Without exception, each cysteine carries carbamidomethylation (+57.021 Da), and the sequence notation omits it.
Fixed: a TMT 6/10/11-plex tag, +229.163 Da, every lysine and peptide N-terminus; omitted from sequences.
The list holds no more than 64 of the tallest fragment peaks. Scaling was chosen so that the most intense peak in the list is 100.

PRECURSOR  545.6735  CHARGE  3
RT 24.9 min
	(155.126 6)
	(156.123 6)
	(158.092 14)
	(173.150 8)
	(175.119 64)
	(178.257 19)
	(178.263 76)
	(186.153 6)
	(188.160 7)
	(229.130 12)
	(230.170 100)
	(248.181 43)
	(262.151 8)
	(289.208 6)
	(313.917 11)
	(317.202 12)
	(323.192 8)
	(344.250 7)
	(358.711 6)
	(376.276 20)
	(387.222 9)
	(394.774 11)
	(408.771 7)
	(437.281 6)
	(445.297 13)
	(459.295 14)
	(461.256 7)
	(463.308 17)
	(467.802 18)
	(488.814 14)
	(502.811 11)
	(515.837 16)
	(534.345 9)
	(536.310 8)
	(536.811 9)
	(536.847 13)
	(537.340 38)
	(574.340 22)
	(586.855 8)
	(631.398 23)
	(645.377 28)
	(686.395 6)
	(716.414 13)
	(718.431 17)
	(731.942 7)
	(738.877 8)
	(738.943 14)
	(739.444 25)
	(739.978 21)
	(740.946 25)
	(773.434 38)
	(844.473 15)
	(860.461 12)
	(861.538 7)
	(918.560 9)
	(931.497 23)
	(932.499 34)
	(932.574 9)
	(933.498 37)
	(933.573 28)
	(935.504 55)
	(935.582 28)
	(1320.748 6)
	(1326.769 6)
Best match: KQTTSPASK (90%)
Mods: only the fixed ones
Formula: C63[13C]12H130N15[15N]3O21
Calculated monoisotopic mass: 1633.9972 Da
Share of listed intensity explained: 20%
Bonds covered: 6 of 8
Fragment annotation:
- cleaved tag, 230.170
- y4, 631.398
- y1, 376.276
- y2, 463.308
- y5, 718.431
- b4^2, 459.295
- y2-H2O, 445.297
- b5^2, 502.811
- y3, 534.345
- b7^2, 586.855
- b3^2, 408.771

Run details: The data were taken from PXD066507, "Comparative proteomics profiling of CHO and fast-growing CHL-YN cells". Organism of origin: Cricetulus griseus. Experimental condition: tmt channels: CHO-K1-IgG cells, CHL-YN-IgG cells, lung tissue (triplicates); fraction: 12. Digestion: trypsin. Instrument: Orbitrap Fusion Lumos, HCD.